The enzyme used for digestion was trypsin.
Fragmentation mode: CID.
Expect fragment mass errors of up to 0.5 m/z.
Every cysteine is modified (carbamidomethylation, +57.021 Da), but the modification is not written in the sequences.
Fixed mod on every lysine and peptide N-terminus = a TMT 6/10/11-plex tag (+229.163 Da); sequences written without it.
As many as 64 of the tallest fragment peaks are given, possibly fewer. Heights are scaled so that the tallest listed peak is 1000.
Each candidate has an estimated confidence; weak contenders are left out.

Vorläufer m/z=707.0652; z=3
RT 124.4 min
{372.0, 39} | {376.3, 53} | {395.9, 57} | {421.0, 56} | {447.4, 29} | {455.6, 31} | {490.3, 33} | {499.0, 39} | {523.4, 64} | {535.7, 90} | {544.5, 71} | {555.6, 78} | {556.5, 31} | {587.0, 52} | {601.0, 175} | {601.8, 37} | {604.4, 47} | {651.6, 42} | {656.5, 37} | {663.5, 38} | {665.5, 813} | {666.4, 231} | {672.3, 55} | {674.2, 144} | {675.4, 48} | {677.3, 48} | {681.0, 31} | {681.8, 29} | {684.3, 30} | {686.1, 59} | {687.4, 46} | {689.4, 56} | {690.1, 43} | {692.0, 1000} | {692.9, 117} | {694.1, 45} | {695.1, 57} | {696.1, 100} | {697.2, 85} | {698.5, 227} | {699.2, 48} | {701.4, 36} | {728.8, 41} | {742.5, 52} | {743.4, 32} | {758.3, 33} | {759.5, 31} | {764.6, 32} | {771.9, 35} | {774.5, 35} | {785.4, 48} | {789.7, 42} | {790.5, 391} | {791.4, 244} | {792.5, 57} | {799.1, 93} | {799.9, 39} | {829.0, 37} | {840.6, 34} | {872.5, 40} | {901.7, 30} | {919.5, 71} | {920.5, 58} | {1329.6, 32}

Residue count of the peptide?
15 residues in total.

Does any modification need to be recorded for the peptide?
No, none to report.

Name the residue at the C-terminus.
Lysine (K)

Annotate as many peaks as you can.
y1 (376.3), y2 (523.4), b8-18^2 or b8-17^2 (535.7), b8^2 (544.5), b9^2 (601.0), b4 (604.4), b10^2 (665.5), y10^2 (690.1), b12^2 (742.5), y5 (790.5), y5 isotope (791.4), b13^2 or y12-18^2 (799.1), b6 (840.6), b14^2 (872.5), y6 (919.5), b10 (1329.6)

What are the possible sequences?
{"AFGVHVSCIEPGLFK": "near certain"}

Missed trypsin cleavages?
Zero.

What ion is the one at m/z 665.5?
m/z 665.5 is identified as b10^2, representing the first 10 residues (AFGVHVSCIE), charge 2+.